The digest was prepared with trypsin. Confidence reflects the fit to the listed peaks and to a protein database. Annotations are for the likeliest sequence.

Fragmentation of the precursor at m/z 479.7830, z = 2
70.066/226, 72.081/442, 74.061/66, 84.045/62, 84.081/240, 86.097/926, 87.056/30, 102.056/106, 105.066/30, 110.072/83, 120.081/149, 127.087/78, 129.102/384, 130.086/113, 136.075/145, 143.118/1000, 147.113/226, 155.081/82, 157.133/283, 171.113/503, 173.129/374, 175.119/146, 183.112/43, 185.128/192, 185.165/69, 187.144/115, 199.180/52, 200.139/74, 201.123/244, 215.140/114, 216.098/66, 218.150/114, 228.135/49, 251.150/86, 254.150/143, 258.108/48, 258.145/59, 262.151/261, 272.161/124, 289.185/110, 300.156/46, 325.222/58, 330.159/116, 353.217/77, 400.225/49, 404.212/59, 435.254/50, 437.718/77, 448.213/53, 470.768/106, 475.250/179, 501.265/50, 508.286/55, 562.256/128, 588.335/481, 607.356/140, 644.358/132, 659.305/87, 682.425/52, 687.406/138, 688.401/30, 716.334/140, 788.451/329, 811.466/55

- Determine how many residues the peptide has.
  It contains 10 residues.

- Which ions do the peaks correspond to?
  imm(V) (72.08) | imm(T) (74.06) | imm(K-17) (84.08) | imm(L/I) (86.10) | y1-18 (129.10) | y1-17 (130.09) | a2 (143.12) | y1 (147.11) | int. IA-28 (157.13) | b2 (171.11) | int. IA (185.13) | y2-18 (200.14) | y2-17 (201.12) | y2 (218.15) | b3-18 (254.15) | int. ADA (258.11) | b3 (272.16) | y3 (289.19) | int. IAD (300.16) | b4-18 (353.22) | y4 (404.21) | y9-18(2+) (435.25) | y5 (475.25) | y6 (588.34) | y7 (687.41) | y8 (788.45)

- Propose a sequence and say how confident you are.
  AVTVIADAAK (99%)

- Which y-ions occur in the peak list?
  y1, y2, y3, y4, y5, y6, y7 and y8.